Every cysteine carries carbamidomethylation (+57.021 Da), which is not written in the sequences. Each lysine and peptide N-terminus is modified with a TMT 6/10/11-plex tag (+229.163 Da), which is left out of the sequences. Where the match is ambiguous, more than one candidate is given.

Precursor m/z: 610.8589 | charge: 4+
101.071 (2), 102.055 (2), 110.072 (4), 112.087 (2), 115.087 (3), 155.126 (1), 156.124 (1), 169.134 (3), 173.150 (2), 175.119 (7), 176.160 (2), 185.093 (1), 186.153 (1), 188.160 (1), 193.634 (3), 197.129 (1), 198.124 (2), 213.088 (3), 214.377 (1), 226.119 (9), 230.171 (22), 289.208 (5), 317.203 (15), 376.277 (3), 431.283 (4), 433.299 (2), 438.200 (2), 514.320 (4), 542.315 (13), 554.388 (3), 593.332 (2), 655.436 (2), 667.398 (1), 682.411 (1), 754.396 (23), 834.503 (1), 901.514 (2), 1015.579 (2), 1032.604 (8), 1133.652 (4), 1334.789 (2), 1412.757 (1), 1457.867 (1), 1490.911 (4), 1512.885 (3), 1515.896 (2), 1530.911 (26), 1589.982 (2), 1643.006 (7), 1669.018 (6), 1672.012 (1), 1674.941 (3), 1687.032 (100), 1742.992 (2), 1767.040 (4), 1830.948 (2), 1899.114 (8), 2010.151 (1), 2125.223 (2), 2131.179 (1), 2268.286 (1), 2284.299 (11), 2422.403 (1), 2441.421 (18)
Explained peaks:
y1	175.12
y5	834.50
y7	1032.60
y8	1133.65
y9	1490.91
y10	1589.98
y11	1687.03
y13	1899.11
b1	317.20
b3	542.32
b5	754.40
y7-NH3	1015.58
y11-H2O	1669.02
y14-NH3	2010.15
a1	289.21
a3	514.32
internal PV-CO	169.13
internal PD-CO	185.09
internal PV	197.13
internal PQ-CO	198.12
internal PD	213.09
internal PQ	226.12
internal PQPD	438.20
internal PVK	554.39
internal PVKT	655.44
immonium Q	101.07
immonium R-NH3	112.09
tag ion	230.17
Top hit: SPQPDPVKTPTSSKQR - near certain, 99%
Modifications: only the fixed ones | Theoretical neutral mass: 2439.4054 Da | Precursor mass error: +0.4 ppm | Backbone bonds with an ion: 9 of 15 | From protein: Proliferation marker protein Ki-67 (MKI67, P46013) | Protein positions: 1983-1998 | Taxon: Homo sapiens | Residues whose order the peaks leave open: P2-Q3, P4-D5, P10-T11, S12-Q15

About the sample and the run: The sample derives from Homo sapiens. The proteins had been digested by trypsin. The mass spectrometer used for acquisition was Q Exactive HF-X. The software merged each recognised isotope cluster into one peak at charge 1.